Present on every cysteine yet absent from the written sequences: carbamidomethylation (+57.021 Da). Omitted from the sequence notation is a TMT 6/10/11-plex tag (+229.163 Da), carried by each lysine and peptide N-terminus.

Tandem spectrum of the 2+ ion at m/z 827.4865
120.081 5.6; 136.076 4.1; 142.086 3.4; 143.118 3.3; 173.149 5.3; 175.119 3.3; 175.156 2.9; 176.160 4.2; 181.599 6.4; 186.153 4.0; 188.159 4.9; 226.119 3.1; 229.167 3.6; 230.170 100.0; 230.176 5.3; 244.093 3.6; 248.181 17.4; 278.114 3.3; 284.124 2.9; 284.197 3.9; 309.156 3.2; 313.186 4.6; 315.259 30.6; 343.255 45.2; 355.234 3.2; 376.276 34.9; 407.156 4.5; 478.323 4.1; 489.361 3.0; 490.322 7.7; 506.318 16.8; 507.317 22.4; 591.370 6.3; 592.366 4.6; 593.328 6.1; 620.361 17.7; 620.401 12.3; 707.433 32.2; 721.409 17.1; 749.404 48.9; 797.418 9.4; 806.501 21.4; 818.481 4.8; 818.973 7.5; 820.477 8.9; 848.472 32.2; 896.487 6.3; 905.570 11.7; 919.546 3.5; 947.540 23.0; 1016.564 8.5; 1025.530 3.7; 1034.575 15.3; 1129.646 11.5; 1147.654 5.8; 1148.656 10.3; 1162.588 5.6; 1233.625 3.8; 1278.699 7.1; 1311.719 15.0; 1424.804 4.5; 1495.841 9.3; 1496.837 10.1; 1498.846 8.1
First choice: LYNEVVSLMK
Probability: 0.99
Formula: C70[13C]8H130N14[15N]2O20S; Theoretical neutral mass: 1652.9577 Da; Backbone bonds with an ion: 9 of 9; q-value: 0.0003; Protein's organism: Rattus norvegicus; Residues the ladder does not order: none
Peak identities:
136.08	immonium Y
230.17	tag ion
244.09	internal-NE
278.11	internal-YN
315.26	a1
343.26	b1
376.28	y1
407.16	internal-YNE
478.32	a2
506.32	b2
507.32	y2
592.37	a3
620.36	b3
620.40	y3
707.43	y4
721.41	a4
749.40	b4
806.50	y5
818.48	p-H2O²⁺
818.97	p-NH3²⁺
820.48	a5
848.47	b5
905.57	y6
919.55	a6
947.54	b6
1016.56	b7-H2O
1034.58	b7
1129.65	b8-H2O
1147.65	b8
1148.66	y8
1278.70	b9
1311.72	y9

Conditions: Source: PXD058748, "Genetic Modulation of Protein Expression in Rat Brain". The sample is from Rattus norvegicus. Digestion was done with trypsin. The measurements used Orbitrap Fusion as the mass spectrometer and HCD for fragmentation.